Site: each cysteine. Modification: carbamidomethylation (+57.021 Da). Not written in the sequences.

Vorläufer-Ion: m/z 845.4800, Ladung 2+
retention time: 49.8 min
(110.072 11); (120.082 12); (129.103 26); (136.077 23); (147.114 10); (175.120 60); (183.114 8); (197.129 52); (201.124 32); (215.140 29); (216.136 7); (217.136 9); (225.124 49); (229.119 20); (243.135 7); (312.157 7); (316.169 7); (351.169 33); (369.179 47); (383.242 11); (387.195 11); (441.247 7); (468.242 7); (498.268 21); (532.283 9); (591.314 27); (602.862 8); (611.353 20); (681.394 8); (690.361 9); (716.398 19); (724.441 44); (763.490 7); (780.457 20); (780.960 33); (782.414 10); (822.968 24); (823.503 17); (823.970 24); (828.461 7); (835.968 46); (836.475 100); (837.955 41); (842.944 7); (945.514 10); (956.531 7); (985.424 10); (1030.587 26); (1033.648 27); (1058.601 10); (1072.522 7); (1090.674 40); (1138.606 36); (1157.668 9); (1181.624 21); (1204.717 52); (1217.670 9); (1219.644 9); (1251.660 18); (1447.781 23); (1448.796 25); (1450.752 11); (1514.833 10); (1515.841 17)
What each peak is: y1 (147.114); y3 (383.242); y4 (498.268); y5 (611.353); y6 (724.441); y7 (823.503); y9 (1033.648); y10 (1090.674); y11 (1204.717); y11++ (602.862); b2 (243.135); b4 (387.195); y1-H2O (129.103); b2-H2O (225.124); b3-H2O (312.157); b4-H2O (369.179); b5-H2O (468.242); a2 (215.140); parent-H2O++ (836.475); Imm-H (110.072)
Best hit: (+42.01)-TVSGVNGPLVILDHVK
Certainty: 0.90
Modified residues: acetylation on the N-terminus
Chemical formula: C76H128N20O23
Calculated monoisotopic mass: 1688.9461 Da
Intensity explained: 40%
Bond coverage: 11 of 15
Source protein: V-type proton ATPase subunit B, brain isoform (ATP6V1B2, P21281)
Precursor neutral mass: 1688.945 Da
Order not fixed by the main ion series: T1-V2, S3-G4, P8-L9, H14-V15

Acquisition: Sample origin: Homo sapiens. The proteins had been digested by trypsin. The peptide ions were fragmented by HCD.